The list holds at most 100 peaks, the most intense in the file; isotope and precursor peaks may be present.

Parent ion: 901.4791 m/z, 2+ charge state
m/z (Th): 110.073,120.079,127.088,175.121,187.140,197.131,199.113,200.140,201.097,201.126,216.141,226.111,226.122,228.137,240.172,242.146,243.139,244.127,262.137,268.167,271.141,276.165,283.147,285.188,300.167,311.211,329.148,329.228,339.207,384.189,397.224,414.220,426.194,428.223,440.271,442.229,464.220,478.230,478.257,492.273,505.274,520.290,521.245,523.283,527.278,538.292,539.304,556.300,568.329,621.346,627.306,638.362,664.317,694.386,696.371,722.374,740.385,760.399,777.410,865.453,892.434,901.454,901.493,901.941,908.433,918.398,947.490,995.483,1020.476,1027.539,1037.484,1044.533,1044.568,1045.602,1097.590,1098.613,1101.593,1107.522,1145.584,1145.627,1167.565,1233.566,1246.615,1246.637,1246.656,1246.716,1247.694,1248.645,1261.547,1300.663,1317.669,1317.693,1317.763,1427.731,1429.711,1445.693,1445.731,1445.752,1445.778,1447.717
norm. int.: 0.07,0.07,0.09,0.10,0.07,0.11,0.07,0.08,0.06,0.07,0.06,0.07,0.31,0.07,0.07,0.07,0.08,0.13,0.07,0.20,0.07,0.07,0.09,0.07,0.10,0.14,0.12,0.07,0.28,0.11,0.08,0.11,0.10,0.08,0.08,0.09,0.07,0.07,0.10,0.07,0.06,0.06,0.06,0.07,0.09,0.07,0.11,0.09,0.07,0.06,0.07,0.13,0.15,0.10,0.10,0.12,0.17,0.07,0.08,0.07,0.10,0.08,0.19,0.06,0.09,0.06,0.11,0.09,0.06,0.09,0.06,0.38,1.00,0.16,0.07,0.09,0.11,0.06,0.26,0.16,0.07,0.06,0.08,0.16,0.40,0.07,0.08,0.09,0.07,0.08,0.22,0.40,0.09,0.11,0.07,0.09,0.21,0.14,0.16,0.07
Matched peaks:
175.121	y1
276.165	y2
664.317	y5
777.410	y6
1044.568	y9
1145.627	y10
1246.656	y11
1317.693	y12
1445.752	y13
244.127	b3
556.300	b6
1027.539	y9-NH3
1300.663	y12-NH3
1427.731	y13-H2O
226.122	b3-H2O
339.207	b4-H2O
538.292	b6-H2O
740.385	b8-H2O
268.167	int(PGI)
638.362	int(PGILWA)
Match: AATIQATTPGILWAMTR (0.99)
Elemental formula: C80H132N22O23S | Calculated monoisotopic mass: 1800.9556 Da | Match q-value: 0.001 | Order not shown by the fragments: A1-T3, P9-I11, W13-M15

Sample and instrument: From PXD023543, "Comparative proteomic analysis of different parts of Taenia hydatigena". This one is from Taenia hydatigena. The proteins were cleaved with trypsin. Instrument of acquisition: TripleTOF 5600.